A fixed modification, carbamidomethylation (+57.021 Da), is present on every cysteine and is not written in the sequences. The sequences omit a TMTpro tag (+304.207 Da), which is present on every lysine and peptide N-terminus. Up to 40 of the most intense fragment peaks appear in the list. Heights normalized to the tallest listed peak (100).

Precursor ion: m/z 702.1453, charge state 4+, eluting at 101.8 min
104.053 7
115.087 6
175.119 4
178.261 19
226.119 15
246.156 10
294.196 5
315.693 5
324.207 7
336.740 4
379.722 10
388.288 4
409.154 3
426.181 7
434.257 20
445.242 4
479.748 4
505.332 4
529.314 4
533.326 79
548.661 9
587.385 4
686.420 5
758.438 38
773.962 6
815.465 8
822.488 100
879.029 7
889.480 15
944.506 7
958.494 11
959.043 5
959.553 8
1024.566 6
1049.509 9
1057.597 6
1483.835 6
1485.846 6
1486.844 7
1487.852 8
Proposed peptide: EVPQMCIPGKIEEVVLEAR
Reliability: 0.99
Mods: only the fixed ones; Backbone bonds with an ion: 13 of 18; Protein match: Glycogen debranching enzyme (Agl, F8VPN4); Protein positions: 762-780
Interpreted peaks:
104.05  imm. M
175.12  y1
226.12  PQ internal
246.16  y2
434.26  b1
505.33  a2
533.33  b2
548.66  y12³⁺
587.39  PGK internal
686.42  y6
758.44  b4
773.96  y11²⁺
815.47  y7
822.49  y12²⁺
879.03  y13²⁺
889.48  b5
944.51  y8
959.04  y14²⁺
959.55  y14²⁺ isotope
1024.57  y15²⁺
1049.51  b6
1057.60  y9

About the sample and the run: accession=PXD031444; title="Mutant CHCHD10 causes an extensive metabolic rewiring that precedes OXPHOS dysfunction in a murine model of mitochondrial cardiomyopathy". Biological source: Mus musculus. Sample conditions: material: heart. The peptides result from digestion with trypsin. Acquisition: HCD on Orbitrap Fusion Lumos.